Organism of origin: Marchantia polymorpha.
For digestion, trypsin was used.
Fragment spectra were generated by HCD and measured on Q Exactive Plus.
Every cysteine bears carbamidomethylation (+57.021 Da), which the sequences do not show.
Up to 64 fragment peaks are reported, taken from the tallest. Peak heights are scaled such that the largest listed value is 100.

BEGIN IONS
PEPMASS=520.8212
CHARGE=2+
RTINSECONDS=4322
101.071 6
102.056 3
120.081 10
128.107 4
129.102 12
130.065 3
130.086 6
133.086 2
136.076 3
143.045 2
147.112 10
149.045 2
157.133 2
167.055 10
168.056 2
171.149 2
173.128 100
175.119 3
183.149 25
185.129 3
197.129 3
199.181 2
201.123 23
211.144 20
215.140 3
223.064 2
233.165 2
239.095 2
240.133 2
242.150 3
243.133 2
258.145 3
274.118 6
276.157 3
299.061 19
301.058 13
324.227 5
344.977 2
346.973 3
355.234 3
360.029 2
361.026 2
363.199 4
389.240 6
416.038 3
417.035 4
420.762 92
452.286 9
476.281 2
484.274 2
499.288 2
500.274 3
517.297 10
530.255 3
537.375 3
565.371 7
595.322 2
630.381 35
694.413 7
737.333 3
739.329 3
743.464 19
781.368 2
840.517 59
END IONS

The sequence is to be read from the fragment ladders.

A neutral mass of 1039.628 Da follows from the precursor at m/z 520.8212 with charge 2+.

For the y series, read from the C-terminus and start from water plus a proton (19.018):
y1 147.112: +128.094 = K
y2 276.157: +129.045 = E
y3 389.240: +113.083 = L/I
y4 517.297: +128.057 = Q
y5 630.381: +113.084 = L/I
y6 743.464: +113.083 = L/I
y7 840.517: +97.053 = P
End of the y ladder to MH+: 200.12 = a gap that may be L/I + S, or T + V (this step gives no order)

Putting the steps together: <200.12>PLLQLEK. This is not a full sequence. Leu and Ile weigh the same, so both are written L.

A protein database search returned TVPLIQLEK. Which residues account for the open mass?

200.12 Da is TV, whose residues add up to 200.116.
Its calculated mass is 1039.628 Da, and the precursor gives 1039.628.

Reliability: very strong, 99%
Matched peaks: 173.13 [a2]; 420.76 [y7 2+]; 840.52 [y7]; 630.38 [y5]; 183.15 [internal-PL-CO]; 201.12 [b2]; 211.14 [internal-PL]; 743.46 [y6]; 129.10 [y1-H2O]; 517.30 [y4]; 147.11 [y1]; 452.29 [internal-PLIQ]; 565.37 [internal-PLIQL]; 694.41 [internal-PLIQLE]; 389.24 [y3]; 101.07 [Q immonium]; 130.09 [y1-NH3]; 324.23 [internal-PLI]; 355.23 [internal-LIQ]; 242.15 [internal-IQ]; 197.13 [internal-VP]; 102.06 [E immonium]; 500.27 [y4-NH3]; 276.16 [y2]; 258.15 [y2-H2O]; 215.14 [internal-LE-CO]; 484.27 [internal-IQLE]; 499.29 [y4-H2O]; 243.13 [internal-LE]